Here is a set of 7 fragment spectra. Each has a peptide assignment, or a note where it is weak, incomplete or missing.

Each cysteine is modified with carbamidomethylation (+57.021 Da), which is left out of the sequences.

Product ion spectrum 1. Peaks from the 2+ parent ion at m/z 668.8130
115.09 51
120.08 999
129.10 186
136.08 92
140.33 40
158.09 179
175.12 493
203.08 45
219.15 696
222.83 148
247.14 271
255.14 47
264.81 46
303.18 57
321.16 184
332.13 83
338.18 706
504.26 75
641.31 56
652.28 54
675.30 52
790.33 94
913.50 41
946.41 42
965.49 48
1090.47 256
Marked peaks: y1 +R at 175.12 | y3 +GA at 303.18 | y7 at 675.30 | y8 +S[Formyl] at 790.33 | y10 +GV at 946.41 | y12 +GS at 1090.47 | b2 +FV at 247.14 | y1-NH3 at 158.09 | a2 at 219.15 | imm. F at 120.08
Assignment: FVGSGVS[Formyl]GGEEGAR
Confidence: 40%

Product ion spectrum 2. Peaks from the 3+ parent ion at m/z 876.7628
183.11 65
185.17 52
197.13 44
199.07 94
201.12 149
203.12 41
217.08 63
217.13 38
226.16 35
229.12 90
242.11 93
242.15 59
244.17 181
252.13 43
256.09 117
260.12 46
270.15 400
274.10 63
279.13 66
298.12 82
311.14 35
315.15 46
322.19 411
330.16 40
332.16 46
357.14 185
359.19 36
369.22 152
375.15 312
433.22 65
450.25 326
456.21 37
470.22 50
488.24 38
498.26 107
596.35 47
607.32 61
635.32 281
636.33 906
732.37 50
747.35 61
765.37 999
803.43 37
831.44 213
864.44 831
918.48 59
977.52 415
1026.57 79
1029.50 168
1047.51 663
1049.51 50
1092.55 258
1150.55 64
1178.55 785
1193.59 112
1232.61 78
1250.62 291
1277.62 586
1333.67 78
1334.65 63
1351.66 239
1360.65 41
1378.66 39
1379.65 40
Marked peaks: y2 +FR at 322.19 | y3 +Q at 450.25 | y4 +W at 636.33 | y5 +E at 765.37 | y6 +V at 864.44 | y7 +L at 977.52 | y8 +D at 1092.55 | y10 +GT at 1250.62 | y11 +T at 1351.66 | b2 +[Formyl]-LQ at 270.15 | b3 +V at 369.22 | b4 +E at 498.26 | b5 +H at 635.32 | b6 +P at 732.37 | b7 +V at 831.44 | b9 +SE at 1047.51 | b10 +M at 1178.55 | b11 +V at 1277.62 | b12 +T at 1378.66 | y3-NH3 at 433.22 | y5-H2O at 747.35 | y10-H2O at 1232.61 | b2-H2O at 252.13 | b9-H2O at 1029.50 | a2 at 242.15 | a5 at 607.32 | VT-H2O internal at 183.11 | PV internal at 197.13 | SE-H2O internal at 199.07 | VT internal at 201.12 | SE internal at 217.08 | VE internal at 229.12 | TGT-H2O internal at 242.11 | GTD-H2O internal at 256.09 | TGT internal at 260.12 | GTD internal at 274.10 | WQ internal at 315.15 | TDL internal at 330.16 | MVT internal at 332.16 | VTGT internal at 359.19 | TGTD internal at 375.15
Assignment: [Formyl]-LQVEHPVSEMVTGTDLVEWQFR
Confidence: 90%
Explained intensity: 87% | Protein's organism: Sordaria macrospora | Residues whose order the peaks leave open: L1-Q2, S8-E9, G13-T14, F21-R22

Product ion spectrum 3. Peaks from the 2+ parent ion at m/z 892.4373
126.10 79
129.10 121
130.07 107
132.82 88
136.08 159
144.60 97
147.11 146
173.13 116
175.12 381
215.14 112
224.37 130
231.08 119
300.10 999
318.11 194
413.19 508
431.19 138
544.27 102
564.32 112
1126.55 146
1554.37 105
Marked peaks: y1 +R at 175.12 | y4 +IFE at 564.32 | y9 at 1126.55 | b2 +[Formyl]-AM at 231.08 | b3 +S at 318.11 | b4 +I at 431.19 | b5 +L at 544.27 | b3-H2O at 300.10 | b4-H2O at 413.19
Assignment: [Formyl]-AMSILNSFVNDIFER
Confidence: 90%
Explained intensity: 68% | Residues whose order the peaks leave open: A1-M2, S7-D11, I12-E14

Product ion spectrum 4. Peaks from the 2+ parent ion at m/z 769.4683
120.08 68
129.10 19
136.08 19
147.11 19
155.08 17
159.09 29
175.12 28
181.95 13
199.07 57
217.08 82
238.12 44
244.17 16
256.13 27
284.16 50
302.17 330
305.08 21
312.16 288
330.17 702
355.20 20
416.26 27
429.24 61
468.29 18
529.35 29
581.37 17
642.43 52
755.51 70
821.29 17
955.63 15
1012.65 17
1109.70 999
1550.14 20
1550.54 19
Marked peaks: y1 +R at 175.12 | y4 +LAG at 416.26 | y5 +L at 529.35 | y6 +I at 642.43 | y7 +L at 755.51 | y9 +TV at 955.63 | y10 +G at 1012.65 | y11 +P at 1109.70 | b2 +[Formyl]-ST at 217.08 | b3 +L at 330.17 | b4 +V at 429.24 | b2-H2O at 199.07 | b3-H2O at 312.16 | a3 at 302.17 | PG internal at 155.08 | PGT-H2O internal at 238.12 | PGT internal at 256.13 | VPGT internal at 355.20 | PGTVL internal at 468.29 | PGTVLI internal at 581.37
Assignment: [Formyl]-STLVPGTVLILLAGR
Confidence: 80%

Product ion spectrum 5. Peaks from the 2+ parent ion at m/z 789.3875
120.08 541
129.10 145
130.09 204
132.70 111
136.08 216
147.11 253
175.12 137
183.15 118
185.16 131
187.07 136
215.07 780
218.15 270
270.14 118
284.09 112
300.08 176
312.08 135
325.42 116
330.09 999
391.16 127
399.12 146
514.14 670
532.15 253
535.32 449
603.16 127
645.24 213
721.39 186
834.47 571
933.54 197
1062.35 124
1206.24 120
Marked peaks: y1 +K at 147.11 | y2 +A at 218.15 | y5 +FGI at 535.32 | y7 +AD at 721.39 | y8 +L at 834.47 | y9 +V at 933.54 | b2 +[Formyl]-DA at 215.07 | b3 +D at 330.09 | b5 +SD at 532.15 | b6 +L at 645.24 | y1-H2O at 129.10 | y1-NH3 at 130.09 | b3-H2O at 312.08 | b4-H2O at 399.12 | b5-H2O at 514.14 | a2 at 187.07 | ADFG internal at 391.16 | imm. F at 120.08
Assignment: [Formyl]-DADSDLVLADFGIAK
Confidence: 85%
Explained intensity: 80% | Protein's organism: Sordaria macrospora | Residues whose order the peaks leave open: D1-A2, S4-D5, A9-D10, F11-I13

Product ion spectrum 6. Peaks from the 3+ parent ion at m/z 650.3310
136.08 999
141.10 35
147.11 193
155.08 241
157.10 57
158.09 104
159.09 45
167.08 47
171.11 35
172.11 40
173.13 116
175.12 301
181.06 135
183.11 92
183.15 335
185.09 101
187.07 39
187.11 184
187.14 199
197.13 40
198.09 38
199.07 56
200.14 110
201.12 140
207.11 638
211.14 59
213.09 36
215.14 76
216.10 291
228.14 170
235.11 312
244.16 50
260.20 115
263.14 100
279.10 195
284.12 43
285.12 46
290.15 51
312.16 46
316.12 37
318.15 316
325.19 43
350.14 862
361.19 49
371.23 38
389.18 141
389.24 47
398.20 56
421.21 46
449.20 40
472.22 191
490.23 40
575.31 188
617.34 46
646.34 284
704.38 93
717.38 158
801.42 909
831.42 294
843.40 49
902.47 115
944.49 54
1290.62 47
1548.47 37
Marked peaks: y1 +R at 175.12 | y5 at 617.34 | y7 +PS at 801.42 | y8 +T at 902.47 | b2 +AY at 235.11 | b3 +D at 350.14 | b4 +V at 449.20 | y1-NH3 at 158.09 | a2 at 207.11 | a4 at 421.21 | PG internal at 155.08 | PS-CO internal at 157.10 | PS-H2O internal at 167.08 | PI-CO internal at 183.15 | PS internal at 185.09 | VP internal at 197.13 | TN-H2O internal at 198.09 | NL-CO internal at 200.14 | PI internal at 211.14 | TN internal at 216.10 | NL internal at 228.14 | YD internal at 279.10 | DVP internal at 312.16 | PGY internal at 318.15 | PGYA internal at 389.18 | PGYAT internal at 490.23 | imm. Y at 136.08
Assignment: AYDVPIPGYATPSTNNLR
Confidence: 99%
Explained intensity: 65% | Protein's organism: Sordaria macrospora | Peptide ends: one end was not made by the enzyme | Residues whose order the peaks leave open: A1-Y2, P5-A10, P12-S13, T14-L17

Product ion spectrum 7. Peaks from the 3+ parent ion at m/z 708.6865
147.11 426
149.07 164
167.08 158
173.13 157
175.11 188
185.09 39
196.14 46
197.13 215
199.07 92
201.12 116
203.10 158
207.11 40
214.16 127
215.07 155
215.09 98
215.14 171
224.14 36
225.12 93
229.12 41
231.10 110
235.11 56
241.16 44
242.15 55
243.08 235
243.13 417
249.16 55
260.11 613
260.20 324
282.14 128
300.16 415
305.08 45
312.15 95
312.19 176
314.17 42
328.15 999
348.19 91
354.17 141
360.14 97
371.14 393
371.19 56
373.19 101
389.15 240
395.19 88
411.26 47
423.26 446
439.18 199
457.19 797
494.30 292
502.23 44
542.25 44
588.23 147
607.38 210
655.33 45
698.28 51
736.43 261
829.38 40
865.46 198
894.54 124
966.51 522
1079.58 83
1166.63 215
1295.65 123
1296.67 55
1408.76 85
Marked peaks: y1 +K at 147.11 | y2 +L at 260.20 | y3 +Y at 423.26 | y4 +A at 494.30 | y5 +L at 607.38 | y6 +E at 736.43 | y7 +E at 865.46 | y8 +T at 966.51 | y10 +SL at 1166.63 | y12 +IE at 1408.76 | b2 +[Formyl]-AD at 215.07 | b3 +L at 328.15 | b4 +E at 457.19 | b5 +M at 588.23 | b7 +QI at 829.38 | b4-H2O at 439.18 | b6-H2O at 698.28 | a3 at 300.16 | SL-CO internal at 173.13 | LT-H2O internal at 197.13 | SL internal at 201.12 | TE-CO internal at 203.10 | AY-CO internal at 207.11 | QI-CO internal at 214.16 | LT internal at 215.14 | LE-H2O internal at 225.12 | DL internal at 229.12 | TE internal at 231.10 | AY internal at 235.11 | QI internal at 242.15 | LE internal at 243.13 | MQ internal at 260.11 | ELA internal at 314.17 | LAY internal at 348.19 | TEE internal at 360.14 | EMQ-H2O internal at 371.14 | MQI internal at 373.19 | EMQ internal at 389.15 | LEMQ internal at 502.23
Assignment: [Formyl]-ADLEMQIESLTEELAYLK
Confidence: 85%
Explained intensity: 79% | Protein's organism: Homo sapiens | Residues whose order the peaks leave open: A1-D2, S9-L10

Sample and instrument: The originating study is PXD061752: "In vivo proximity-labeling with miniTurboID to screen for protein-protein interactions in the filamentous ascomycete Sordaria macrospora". Source organism: Sordaria macrospora. Digestion enzyme: trypsin. Analysis was carried out on Q Exactive HF. Fragment peaks have been charge-reduced to 1+ wherever their charge could be determined.